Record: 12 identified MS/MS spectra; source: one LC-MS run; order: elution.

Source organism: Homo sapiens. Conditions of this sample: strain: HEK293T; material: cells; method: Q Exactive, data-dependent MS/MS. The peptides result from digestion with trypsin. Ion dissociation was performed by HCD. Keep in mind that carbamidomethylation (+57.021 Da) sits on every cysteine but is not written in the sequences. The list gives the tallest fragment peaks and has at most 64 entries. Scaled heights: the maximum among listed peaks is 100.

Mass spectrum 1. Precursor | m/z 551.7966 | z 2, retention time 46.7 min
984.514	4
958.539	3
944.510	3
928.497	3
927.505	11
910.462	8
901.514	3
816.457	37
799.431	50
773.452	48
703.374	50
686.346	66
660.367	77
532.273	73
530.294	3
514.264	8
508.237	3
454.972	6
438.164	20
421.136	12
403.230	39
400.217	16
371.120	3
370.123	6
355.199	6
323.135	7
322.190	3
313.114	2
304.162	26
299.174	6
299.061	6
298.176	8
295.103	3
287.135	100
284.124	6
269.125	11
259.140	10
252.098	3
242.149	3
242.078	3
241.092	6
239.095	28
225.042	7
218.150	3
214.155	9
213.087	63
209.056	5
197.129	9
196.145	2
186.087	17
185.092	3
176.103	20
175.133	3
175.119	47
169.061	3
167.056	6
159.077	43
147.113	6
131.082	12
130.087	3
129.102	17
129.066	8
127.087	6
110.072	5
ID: TGQIK[+43.0058]EVER, probability 0.99
Mods: carbamylation on K5 | Neutral mass: 1101.579 Da
Explained peaks: 131.08 [a2], 159.08 [b2], 175.12 [y1], 186.09 [int. GQ], 214.16 [int. QI-28], 242.15 [int. QI], 259.14 [a3], 269.13 [b3-18], 287.14 [b3], 299.17 [int. GQI], 304.16 [y2], 400.22 [b4], 403.23 [y3], 514.26 [y4-18], 532.27 [y4], 686.35 [y5-17], 703.37 [y5], 799.43 [b7], 816.46 [y6], 910.46 [b8-18], 944.51 [y7], 984.51 [y8-17]

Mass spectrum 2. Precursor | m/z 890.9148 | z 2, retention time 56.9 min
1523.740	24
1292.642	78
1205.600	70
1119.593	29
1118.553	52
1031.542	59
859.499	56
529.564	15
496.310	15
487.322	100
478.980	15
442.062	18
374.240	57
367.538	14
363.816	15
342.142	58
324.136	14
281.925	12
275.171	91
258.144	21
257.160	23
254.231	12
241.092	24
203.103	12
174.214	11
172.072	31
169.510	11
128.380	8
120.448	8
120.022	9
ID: NGSTESSSGDGDTVLVQK, probability 0.99
Mods: none | Taxon: Homo sapiens | Neutral mass: 1779.815 Da
Explained peaks: 172.07 [b2], 241.09 [b3-18], 257.16 [y2-18], 258.14 [y2-17], 275.17 [y2], 342.14 [b4-18], 374.24 [y3], 487.32 [y4], 859.50 [y8], 1031.54 [y10], 1118.55 [y11], 1205.60 [y12], 1292.64 [y13]

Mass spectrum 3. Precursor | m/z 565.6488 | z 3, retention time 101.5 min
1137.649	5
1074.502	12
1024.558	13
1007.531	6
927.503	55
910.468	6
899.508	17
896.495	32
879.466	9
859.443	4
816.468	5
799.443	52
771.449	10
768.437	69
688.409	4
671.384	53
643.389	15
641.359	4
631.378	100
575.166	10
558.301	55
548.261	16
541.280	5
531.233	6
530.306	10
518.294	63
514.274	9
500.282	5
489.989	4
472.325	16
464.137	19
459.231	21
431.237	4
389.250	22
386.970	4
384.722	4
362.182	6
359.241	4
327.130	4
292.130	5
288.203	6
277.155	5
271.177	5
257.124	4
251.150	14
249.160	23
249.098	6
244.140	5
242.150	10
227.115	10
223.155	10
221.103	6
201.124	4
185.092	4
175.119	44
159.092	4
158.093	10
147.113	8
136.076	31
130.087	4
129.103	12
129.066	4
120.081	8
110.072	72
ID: SRNTVLQQHLETLR, probability 0.99
Mods: none | Taxon: Homo sapiens | Neutral mass: 1693.925 Da
Explained peaks: 110.07 [H immonium], 158.09 [y1-17], 175.12 [y1], 201.12 [int. TV], 223.16 [int. HL-28], 227.12 [b2-17], 242.15 [int. LQ], 244.14 [b2], 251.15 [int. HL], 257.12 [int. QQ], 271.18 [y2-17], 288.20 [y2], 384.72 [y6^2], 389.25 [y3], 431.24 [a4], 459.23 [b4], 500.28 [y4-18], 518.29 [y4], 530.31 [a5], 558.30 [b5], 631.38 [y5], 643.39 [a6], 671.38 [b6], 768.44 [y6], 771.45 [a7], 799.44 [b7], 879.47 [y7-17], 896.50 [y7], 899.51 [a8], 910.47 [b8-17], 927.50 [b8], 1007.53 [y8-17], 1024.56 [y8]

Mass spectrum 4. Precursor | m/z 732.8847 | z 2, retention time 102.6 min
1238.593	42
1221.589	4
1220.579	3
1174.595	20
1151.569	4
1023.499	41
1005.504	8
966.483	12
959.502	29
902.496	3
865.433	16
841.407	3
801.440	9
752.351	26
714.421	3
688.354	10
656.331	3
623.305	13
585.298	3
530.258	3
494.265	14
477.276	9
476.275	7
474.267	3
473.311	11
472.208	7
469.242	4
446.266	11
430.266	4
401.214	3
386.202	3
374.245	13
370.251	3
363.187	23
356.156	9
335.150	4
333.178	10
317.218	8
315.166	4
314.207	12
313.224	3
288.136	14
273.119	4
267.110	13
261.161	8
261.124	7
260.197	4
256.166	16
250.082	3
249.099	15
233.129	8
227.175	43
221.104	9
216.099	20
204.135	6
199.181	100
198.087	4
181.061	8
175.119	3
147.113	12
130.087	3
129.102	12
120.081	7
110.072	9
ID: LISQGTIEESM[+15.9949]LK, probability 0.99
Mods: oxidation on M11 | Taxon: Homo sapiens | Neutral mass: 1463.755 Da
Explained peaks: 129.10 [y1-18], 130.09 [y1-17], 147.11 [y1], 198.09 [int. SQ-18], 199.18 [a2], 216.10 [int. SQ], 227.18 [b2], 260.20 [y2], 261.12 [int. M[+15.9949]L], 273.12 [int. SQG], 314.21 [b3], 386.20 [int. ISQG], 430.27 [y4-64], 494.27 [y4], 623.31 [y5], 688.35 [y6-64], 752.35 [y6], 801.44 [y7-64], 865.43 [y7], 959.50 [y9-64], 966.48 [y8], 1023.50 [y9], 1151.57 [y10], 1174.60 [y11-64], 1220.58 [y11-18], 1221.59 [y11-18 iso1], 1238.59 [y11]

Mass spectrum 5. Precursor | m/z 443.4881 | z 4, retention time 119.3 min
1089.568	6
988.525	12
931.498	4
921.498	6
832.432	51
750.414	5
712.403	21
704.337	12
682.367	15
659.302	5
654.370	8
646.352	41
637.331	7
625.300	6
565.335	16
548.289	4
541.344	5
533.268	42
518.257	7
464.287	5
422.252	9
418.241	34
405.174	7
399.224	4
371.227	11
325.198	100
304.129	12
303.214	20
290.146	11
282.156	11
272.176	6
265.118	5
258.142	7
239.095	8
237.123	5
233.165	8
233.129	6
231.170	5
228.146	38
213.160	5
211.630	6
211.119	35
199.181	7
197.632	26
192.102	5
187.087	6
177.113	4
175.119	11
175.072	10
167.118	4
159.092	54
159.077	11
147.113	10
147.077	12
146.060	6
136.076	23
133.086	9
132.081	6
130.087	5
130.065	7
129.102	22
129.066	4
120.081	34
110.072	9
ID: ARPPPYTGVWLDDRK, probability 0.99
Mods: none | Taxon: Homo sapiens | Neutral mass: 1769.923 Da
Explained peaks: 129.10 [y1-18], 130.09 [y1-17], 136.08 [Y immonium], 147.11 [y1], 159.08 [int. TG], 159.09 [W immonium], 211.12 [b2-17], 211.63 [b4^2], 228.15 [b2], 237.12 [int. YT-28], 265.12 [int. YT], 303.21 [y2], 325.20 [b3], 418.24 [y3], 422.25 [b4], 518.26 [int. PYTGV], 533.27 [y4], 646.35 [y5], 654.37 [a6], 682.37 [b6], 704.34 [int. PYTGVW], 832.43 [y6], 921.50 [b9-18], 931.50 [y7], 988.53 [y8], 1089.57 [y9]

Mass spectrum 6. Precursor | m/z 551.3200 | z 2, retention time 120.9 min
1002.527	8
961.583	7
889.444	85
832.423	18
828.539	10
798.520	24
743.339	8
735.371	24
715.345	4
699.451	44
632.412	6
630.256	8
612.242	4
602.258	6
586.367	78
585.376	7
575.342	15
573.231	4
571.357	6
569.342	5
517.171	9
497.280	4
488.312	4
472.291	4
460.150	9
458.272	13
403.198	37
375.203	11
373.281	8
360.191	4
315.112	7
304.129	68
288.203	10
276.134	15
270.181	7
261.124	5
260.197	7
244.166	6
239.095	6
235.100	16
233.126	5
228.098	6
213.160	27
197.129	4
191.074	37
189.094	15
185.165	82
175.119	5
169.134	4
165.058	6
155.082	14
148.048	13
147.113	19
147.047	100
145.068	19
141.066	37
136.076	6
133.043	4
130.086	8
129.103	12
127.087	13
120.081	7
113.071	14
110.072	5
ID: [+43.0058]-PYVLPSVRK, probability 0.90
Mods: carbamylation on the N-terminus | Taxon: Homo sapiens | Neutral mass: 1100.625 Da
Explained peaks: 113.07 [a1], 129.10 [y1-18], 130.09 [y1-17], 136.08 [Y immonium], 141.07 [b1], 147.11 [y1], 276.13 [a2], 304.13 [b2], 375.20 [a3], 403.20 [b3], 472.29 [y4-17], 569.34 [y5-17], 586.37 [y5], 699.45 [y6], 798.52 [y7], 961.58 [y8]
Likely also present: VLGPCSDILK, charge 2, m/z 551.30; its peaks: 213.16 [b2], 260.20 [y2], 270.18 [b3], 373.28 [y3], 488.31 [y4], 575.34 [y5], 735.37 [y6], 832.42 [y7], 889.44 [y8], 1002.53 [y9]

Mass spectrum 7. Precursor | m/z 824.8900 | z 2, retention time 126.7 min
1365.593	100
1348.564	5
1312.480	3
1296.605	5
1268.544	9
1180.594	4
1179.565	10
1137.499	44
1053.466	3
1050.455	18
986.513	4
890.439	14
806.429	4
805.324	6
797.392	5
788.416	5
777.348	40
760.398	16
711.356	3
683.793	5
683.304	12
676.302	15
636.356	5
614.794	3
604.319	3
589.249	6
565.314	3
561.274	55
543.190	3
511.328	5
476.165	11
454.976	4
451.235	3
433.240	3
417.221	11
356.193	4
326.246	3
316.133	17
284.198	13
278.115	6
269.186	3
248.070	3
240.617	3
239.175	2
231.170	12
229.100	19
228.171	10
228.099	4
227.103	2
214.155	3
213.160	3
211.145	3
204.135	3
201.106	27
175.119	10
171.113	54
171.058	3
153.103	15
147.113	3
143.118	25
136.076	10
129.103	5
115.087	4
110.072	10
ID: AVIPMSCITN[+0.9840]GSGANR, probability 0.99
Mods: deamidation on N10 | Taxon: Homo sapiens | Neutral mass: 1647.765 Da
Explained peaks: 143.12 [a2], 153.10 [b2-18], 171.11 [b2], 175.12 [y1], 201.11 [int. PM-28], 211.15 [int. IP], 213.16 [int. VI], 229.10 [int. PM], 248.07 [int. SC], 284.20 [b3], 316.13 [int. PMS], 417.22 [y4], 476.17 [int. PMSC], 561.27 [y6], 589.25 [int. PMSCI], 676.30 [y7], 683.30 [y13^2], 777.35 [y8], 890.44 [y9], 1050.46 [y10], 1137.50 [y11], 1268.54 [y12], 1348.56 [y13-17], 1365.59 [y13]

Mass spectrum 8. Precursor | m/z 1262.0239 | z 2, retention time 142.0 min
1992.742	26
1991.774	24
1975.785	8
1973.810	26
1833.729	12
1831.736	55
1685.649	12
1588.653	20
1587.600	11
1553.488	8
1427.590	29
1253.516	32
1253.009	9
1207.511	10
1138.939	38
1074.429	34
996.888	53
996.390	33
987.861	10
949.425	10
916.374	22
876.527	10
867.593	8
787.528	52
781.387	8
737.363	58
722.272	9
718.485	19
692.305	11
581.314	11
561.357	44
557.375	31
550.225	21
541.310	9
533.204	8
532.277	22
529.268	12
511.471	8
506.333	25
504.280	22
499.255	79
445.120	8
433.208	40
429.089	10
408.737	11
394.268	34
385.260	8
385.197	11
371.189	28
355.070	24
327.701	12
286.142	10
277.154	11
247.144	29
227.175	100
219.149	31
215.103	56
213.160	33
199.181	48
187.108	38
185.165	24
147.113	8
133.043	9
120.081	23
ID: FVEGVCPFCGYEEARGDQCDK, probability 0.99
Mods: only the fixed ones | Taxon: Homo sapiens | Neutral mass: 2522.033 Da
Explained peaks: 120.08 [F immonium], 133.04 [C(cam) immonium], 147.11 [y1], 219.15 [a2], 247.14 [b2], 286.14 [int. VEG], 433.21 [b4], 504.28 [a5], 532.28 [b5], 533.20 [y4-17], 550.23 [y4], 692.31 [b6], 722.27 [y6], 916.37 [y15^2], 949.43 [y8], 987.86 [y16-17^2], 996.39 [y16^2], 996.89 [y16^2 iso1], 1074.43 [y18^2], 1138.94 [y19^2], 1207.51 [y10], 1253.01 [precursor-18^2], 1253.52 [precursor-17^2], 1427.59 [y12], 1587.60 [y13], 1831.74 [y15], 1973.81 [b17], 1991.77 [y16]

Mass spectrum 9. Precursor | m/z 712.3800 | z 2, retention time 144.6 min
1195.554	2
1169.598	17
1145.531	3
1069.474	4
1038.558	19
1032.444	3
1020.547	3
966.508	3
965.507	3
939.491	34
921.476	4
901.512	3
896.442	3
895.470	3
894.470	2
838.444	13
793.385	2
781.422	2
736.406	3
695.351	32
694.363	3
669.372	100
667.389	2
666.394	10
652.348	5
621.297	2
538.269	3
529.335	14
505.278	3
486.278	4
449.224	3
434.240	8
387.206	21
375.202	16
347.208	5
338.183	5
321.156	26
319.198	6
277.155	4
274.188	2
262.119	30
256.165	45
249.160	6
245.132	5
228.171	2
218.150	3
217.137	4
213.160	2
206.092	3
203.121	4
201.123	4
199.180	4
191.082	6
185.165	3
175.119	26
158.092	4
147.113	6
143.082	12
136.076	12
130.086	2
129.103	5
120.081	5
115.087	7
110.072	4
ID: [+42.0106]-VIMVTGDHPITAK, probability 0.90
Mods: acetylation on the N-terminus | Neutral mass: 1422.745 Da
Explained peaks: 110.07 [H immonium], 129.10 [y1-18], 130.09 [y1-17], 147.11 [y1], 201.12 [y2-17], 218.15 [y2], 319.20 [y3], 529.34 [y5], 666.39 [y6], 781.42 [y7], 838.44 [y8], 921.48 [y9-18], 939.49 [y9], 1020.55 [y10-18], 1038.56 [y10], 1169.60 [y11]

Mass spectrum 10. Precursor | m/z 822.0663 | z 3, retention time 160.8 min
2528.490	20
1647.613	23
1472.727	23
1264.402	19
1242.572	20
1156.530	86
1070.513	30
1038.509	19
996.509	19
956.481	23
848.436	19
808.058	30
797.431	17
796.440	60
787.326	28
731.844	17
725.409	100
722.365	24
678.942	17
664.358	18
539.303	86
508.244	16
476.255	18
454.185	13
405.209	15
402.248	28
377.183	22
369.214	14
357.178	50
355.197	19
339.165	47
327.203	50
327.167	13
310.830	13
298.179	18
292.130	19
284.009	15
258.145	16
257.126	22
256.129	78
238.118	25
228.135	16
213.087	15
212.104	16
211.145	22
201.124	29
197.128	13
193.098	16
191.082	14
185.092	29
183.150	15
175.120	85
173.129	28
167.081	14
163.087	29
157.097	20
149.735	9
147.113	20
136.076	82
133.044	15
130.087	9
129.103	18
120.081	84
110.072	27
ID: [+43.0058]-FGPDTQHLVLNENCASVHNLR, probability 0.90
Mods: carbamylation on the N-terminus | Taxon: Homo sapiens | Neutral mass: 2463.177 Da
Explained peaks: 110.07 [H immonium], 120.08 [F immonium], 133.04 [C(cam) immonium], 163.09 [a1], 175.12 [y1], 191.08 [b1], 258.15 [int. ASV], 327.20 [int. VLN], 339.17 [int. LNE-18], 357.18 [int. LNE], 402.25 [y3], 539.30 [y4], 725.41 [y6], 796.44 [y7], 956.48 [y8], 1038.51 [b9], 1070.51 [y9]

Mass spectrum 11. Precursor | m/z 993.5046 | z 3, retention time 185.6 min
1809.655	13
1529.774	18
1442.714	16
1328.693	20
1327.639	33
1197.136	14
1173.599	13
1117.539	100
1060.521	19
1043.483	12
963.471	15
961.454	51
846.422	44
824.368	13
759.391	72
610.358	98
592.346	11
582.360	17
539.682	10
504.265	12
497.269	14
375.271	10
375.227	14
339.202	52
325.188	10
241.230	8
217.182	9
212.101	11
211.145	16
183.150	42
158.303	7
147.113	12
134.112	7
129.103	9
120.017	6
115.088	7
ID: PLQTGLPTGLTENQSGGPLGVDSPSAELDK, probability 0.90
Mods: none | Taxon: Homo sapiens | Neutral mass: 2977.492 Da
Explained peaks: 129.10 [y1-18], 147.11 [y1], 183.15 [a2], 211.15 [b2], 212.10 [int. GGP], 325.19 [int. GGPL], 339.20 [b3], 375.23 [y3], 497.27 [b5], 504.27 [y4], 582.36 [a6], 592.35 [b6-18], 610.36 [b6], 759.39 [y7], 846.42 [y8], 961.45 [y9], 1043.48 [y10-17], 1060.52 [y10], 1117.54 [y11]

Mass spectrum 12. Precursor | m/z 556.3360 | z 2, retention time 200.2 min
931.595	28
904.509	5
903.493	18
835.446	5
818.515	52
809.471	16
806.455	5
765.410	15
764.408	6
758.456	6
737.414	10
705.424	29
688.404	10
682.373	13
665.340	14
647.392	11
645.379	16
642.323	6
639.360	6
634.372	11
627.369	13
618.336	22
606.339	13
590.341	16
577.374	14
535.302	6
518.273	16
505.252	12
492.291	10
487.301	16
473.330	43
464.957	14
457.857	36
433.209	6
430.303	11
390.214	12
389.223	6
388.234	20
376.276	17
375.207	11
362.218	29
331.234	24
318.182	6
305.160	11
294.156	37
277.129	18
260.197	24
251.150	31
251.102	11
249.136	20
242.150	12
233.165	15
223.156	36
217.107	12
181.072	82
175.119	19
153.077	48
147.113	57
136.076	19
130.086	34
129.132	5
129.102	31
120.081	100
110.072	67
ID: [+43.0058]-HILQFVAIK, probability 0.99
Mods: carbamylation on the N-terminus | Taxon: Homo sapiens | Neutral mass: 1110.657 Da
Explained peaks: 110.07 [H immonium], 120.08 [F immonium], 129.10 [y1-18], 130.09 [y1-17], 147.11 [y1], 153.08 [a1], 181.07 [b1], 242.15 [int. LQ], 260.20 [y2], 294.16 [b2], 318.18 [int. FVA], 331.23 [y3], 430.30 [y4], 518.27 [b4-17], 535.30 [b4], 577.37 [y5], 665.34 [b5-17], 682.37 [b5], 688.40 [y6-17], 705.42 [y6], 764.41 [b6-17], 818.52 [y7], 835.45 [b7-17], 931.60 [y8]